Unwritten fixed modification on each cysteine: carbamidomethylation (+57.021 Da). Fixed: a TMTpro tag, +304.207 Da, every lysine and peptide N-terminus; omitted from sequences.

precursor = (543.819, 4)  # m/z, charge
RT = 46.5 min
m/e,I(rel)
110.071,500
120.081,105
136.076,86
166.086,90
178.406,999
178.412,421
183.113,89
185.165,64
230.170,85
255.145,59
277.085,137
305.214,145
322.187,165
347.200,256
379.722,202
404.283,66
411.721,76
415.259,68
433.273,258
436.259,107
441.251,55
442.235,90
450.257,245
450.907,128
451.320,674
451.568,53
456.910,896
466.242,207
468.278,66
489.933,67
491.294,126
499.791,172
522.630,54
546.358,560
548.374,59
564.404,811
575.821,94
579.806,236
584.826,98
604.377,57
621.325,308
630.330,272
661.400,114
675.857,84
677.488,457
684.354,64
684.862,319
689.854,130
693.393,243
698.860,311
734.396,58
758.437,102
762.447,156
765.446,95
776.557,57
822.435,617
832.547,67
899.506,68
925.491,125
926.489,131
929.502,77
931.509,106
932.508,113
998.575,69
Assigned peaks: 110.071 imm. H | 305.214 cleaved tag | 441.251 b5-H2O 2+ | 450.257 b5 2+ | 451.320 y1 | 466.242 b9 3+ | 491.294 b1 | 499.791 b6 2+ | 564.404 y2 | 579.806 b7 2+ | 604.377 b2 | 621.325 b8-H2O 2+ | 630.330 b8 2+ | 661.400 b3 | 677.488 y3 | 689.854 b9-H2O 2+ | 698.860 b9 2+ | 762.447 b4 | 776.557 y4 | 899.506 b5 | 998.575 b6
Best candidate: WLGTHVCTHVILK (secure)
Share of listed intensity explained: 40% | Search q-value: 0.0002 | Protein: Lysosomal acid lipase/cholesteryl ester hydrolase (LIPA, P38571) | Protein positions: 242-254 | Measured neutral mass: 2171.247 Da | Stretches of unproven order: none

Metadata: Material from Homo sapiens was analysed. Recorded for this sample: strain: HCT116; material: cell lysate; extract: soluble fraction after 48-58 °C heat gradient; multiplexed treatments: water control, O-acetyl-ADP-ribose, ADP-ribose, nicotinamide, NAD, AMP (1 mM each). Cleaved with trypsin. Recorded with HCD fragmentation (instrument: Orbitrap Fusion Lumos).